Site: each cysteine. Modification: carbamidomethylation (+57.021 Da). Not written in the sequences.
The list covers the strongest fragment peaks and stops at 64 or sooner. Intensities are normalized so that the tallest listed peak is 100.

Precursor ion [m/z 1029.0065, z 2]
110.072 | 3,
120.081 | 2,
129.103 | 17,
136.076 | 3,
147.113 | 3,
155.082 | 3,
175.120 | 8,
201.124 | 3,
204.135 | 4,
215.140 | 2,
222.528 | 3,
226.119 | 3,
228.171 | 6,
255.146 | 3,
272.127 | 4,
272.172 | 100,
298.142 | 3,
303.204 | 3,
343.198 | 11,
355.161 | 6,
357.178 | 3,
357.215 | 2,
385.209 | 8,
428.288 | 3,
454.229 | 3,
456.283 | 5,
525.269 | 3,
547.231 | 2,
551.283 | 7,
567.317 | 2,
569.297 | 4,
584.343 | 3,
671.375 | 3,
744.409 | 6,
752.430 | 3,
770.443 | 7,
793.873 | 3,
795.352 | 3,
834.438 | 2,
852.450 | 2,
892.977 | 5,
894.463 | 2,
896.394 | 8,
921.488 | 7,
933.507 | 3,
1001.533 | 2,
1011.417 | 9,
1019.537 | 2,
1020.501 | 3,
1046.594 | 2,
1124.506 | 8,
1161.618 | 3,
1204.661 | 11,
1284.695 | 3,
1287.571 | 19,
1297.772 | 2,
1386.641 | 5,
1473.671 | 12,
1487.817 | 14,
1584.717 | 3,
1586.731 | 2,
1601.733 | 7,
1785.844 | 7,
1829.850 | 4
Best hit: VKDIQSVYLDTTFCDPR (99%)
Modifications: only the fixed ones
Protein: Protein artemis (DCLRE1C, Q96SD1)
Location: 156-172
Organism: Homo sapiens
Residues whose order the peaks leave open: V1-K2, T12-F13, C14-D15
Ions assigned:
110.072 | 3 ?,
120.081 | 2 Imm-F,
129.103 | 17 ?,
136.076 | 3 Imm-Y,
147.113 | 3 ?,
155.082 | 3 ?,
175.120 | 8 y1,
201.124 | 3 ?,
204.135 | 4 ?,
215.140 | 2 ?,
222.528 | 3 ?,
226.119 | 3 ?,
228.171 | 6 b2,
255.146 | 3 y2-NH3,
272.127 | 4 ?,
272.172 | 100 y2,
298.142 | 3 ?,
303.204 | 3 ?,
343.198 | 11 b3,
355.161 | 6 ?,
357.178 | 3 int. DIQ,
357.215 | 2 int. KDI,
385.209 | 8 ?,
428.288 | 3 a4,
454.229 | 3 ?,
456.283 | 5 b4,
525.269 | 3 ?,
547.231 | 2 y4,
551.283 | 7 ?,
567.317 | 2 b5-NH3,
569.297 | 4 ?,
584.343 | 3 b5,
671.375 | 3 b6,
744.409 | 6 ?,
752.430 | 3 b7-H2O,
770.443 | 7 b7,
793.873 | 3 ?,
795.352 | 3 y6,
834.438 | 2 ?,
852.450 | 2 ?,
892.977 | 5 ?,
894.463 | 2 ?,
896.394 | 8 y7,
921.488 | 7 ?,
933.507 | 3 b8,
1001.533 | 2 ?,
1011.417 | 9 y8,
1019.537 | 2 ?,
1020.501 | 3 prec-NH3²⁺,
1046.594 | 2 b9,
1124.506 | 8 y9,
1161.618 | 3 b10,
1204.661 | 11 ?,
1284.695 | 3 ?,
1287.571 | 19 y10,
1297.772 | 2 ?,
1386.641 | 5 y11,
1473.671 | 12 y12,
1487.817 | 14 ?,
1584.717 | 3 y13-NH3,
1586.731 | 2 ?,
1601.733 | 7 y13,
1785.844 | 7 b15,
1829.850 | 4 y15

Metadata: The sample was taken from Homo sapiens. Sample details: material: bladder tissue; method: LC-MS/MS, Q Exactive HF. Proteolysis: trypsin. Fragmentation was done with HCD.